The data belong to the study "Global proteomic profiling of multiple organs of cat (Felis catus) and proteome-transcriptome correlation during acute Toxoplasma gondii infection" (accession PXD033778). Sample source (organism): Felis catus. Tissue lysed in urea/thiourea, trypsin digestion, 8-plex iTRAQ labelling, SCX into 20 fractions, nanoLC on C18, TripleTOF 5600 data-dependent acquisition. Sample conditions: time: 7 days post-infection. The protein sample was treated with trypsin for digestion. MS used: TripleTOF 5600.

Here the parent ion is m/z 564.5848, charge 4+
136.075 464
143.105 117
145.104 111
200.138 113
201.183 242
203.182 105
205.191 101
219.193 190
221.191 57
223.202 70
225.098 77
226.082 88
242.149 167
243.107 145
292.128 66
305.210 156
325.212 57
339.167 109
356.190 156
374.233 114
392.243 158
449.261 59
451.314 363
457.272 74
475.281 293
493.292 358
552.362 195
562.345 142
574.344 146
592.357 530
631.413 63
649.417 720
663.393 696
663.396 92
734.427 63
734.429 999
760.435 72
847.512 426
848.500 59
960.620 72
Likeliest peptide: [iTRAQ8plex]-STVAALLQNLYQPTK[iTRAQ8plex] (0.99)
Modifications: an iTRAQ 8-plex tag on the N-terminus and an iTRAQ 8-plex tag on K15 | Chemical formula: C88[13C]14H171N25[15N]2O29 | Theoretical neutral mass: 2254.3146 Da | Mass error: -2.0 ppm | Intensity explained: 67% | Taxon: Felis catus | Observed mass: 2254.310 Da | Residues whose order the peaks leave open: L7-Q12
What each peak is:
ion	m/z
immonium Y	136.075
internal-LQ	242.149
internal-QN	243.107
internal-YQ	292.128
whole tag	305.210
y3++	325.212
internal-LQN	356.190
b1	392.243
y1	451.314
b2-H2O	475.281
b2	493.292
y2	552.362
b3-H2O	574.344
b3	592.357
y3-H2O	631.413
y3	649.417
b4	663.396
b5	734.429
b6	847.512